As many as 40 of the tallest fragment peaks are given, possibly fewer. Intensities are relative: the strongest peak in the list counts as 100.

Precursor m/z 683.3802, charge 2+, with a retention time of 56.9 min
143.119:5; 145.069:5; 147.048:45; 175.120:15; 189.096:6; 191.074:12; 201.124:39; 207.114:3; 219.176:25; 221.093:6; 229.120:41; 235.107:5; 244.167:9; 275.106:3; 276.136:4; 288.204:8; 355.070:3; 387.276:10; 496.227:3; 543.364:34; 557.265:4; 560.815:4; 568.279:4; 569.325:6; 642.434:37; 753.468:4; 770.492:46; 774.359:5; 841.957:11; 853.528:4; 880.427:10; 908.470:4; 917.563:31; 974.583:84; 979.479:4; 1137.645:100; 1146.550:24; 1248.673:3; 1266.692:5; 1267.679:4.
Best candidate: VEYGFQVK(fo)VLR (0.90)
PTMs: formylation on K8 | Elemental formula: C64H100N16O17 | Mass error: +0.4 ppm | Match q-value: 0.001
Fragment annotation:
143.119:5 ?; 145.069:5 ?; 147.048:45 ?; 175.120:15 y1; 189.096:6 ?; 191.074:12 ?; 201.124:39 a2; 207.114:3 ?; 219.176:25 ?; 221.093:6 internal YG; 229.120:41 b2; 235.107:5 ?; 244.167:9 ?; 275.106:3 ?; 276.136:4 internal FQ; 288.204:8 y2; 355.070:3 ?; 387.276:10 y3; 496.227:3 ?; 543.364:34 y4; 557.265:4 ?; 560.815:4 y9-NH3^2; 568.279:4 ?; 569.325:6 y9^2; 642.434:37 y5; 753.468:4 y6-NH3; 770.492:46 y6; 774.359:5 ?; 841.957:11 ?; 853.528:4 ?; 880.427:10 ?; 908.470:4 ?; 917.563:31 y7; 974.583:84 y8; 979.479:4 ?; 1137.645:100 y9; 1146.550:24 ?; 1248.673:3 y10-H2O; 1266.692:5 y10; 1267.679:4 ?.

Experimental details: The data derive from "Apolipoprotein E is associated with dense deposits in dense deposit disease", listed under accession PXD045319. The analysed material came from Homo sapiens. The sample: material: laser-microdissected glomeruli (FFPE kidney biopsy); clinical group: dense deposit disease. The proteins underwent trypsin digestion.